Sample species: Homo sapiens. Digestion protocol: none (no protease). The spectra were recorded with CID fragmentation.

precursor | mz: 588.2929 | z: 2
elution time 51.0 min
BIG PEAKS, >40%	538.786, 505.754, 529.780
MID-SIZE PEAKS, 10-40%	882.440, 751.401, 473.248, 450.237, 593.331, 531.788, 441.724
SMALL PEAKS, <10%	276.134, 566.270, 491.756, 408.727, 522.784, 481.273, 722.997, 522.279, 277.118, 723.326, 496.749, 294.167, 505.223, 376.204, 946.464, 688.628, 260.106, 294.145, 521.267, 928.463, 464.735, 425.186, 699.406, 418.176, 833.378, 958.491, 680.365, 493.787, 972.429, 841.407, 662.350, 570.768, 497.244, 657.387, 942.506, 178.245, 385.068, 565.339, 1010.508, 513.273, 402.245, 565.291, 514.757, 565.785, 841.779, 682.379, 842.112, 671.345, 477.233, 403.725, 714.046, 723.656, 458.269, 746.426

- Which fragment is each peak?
  294.145 y(2), 425.186 y(3), 294.167 b(2), 593.331 b(4), 680.365 b(5), 751.401 b(6), 376.204 b(6)²⁺, 882.440 b(7), 441.724 b(7)²⁺, 1010.508 b(8), 505.754 b(8)²⁺, 276.134 y(2)-H2O, 277.118 y(2)-NH3, 662.350 b(5)-H2O, 496.749 b(8)-H2O²⁺, 497.244 b(8)-NH3²⁺, 565.339 a(4), 418.176 SAMQ internal

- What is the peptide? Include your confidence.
  HRLWSAMQF, 0.99

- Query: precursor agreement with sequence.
  +0.6 ppm, based on a calculated m/z of 588.2926.

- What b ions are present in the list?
  b2, b4, b5, b6, b7 and b8.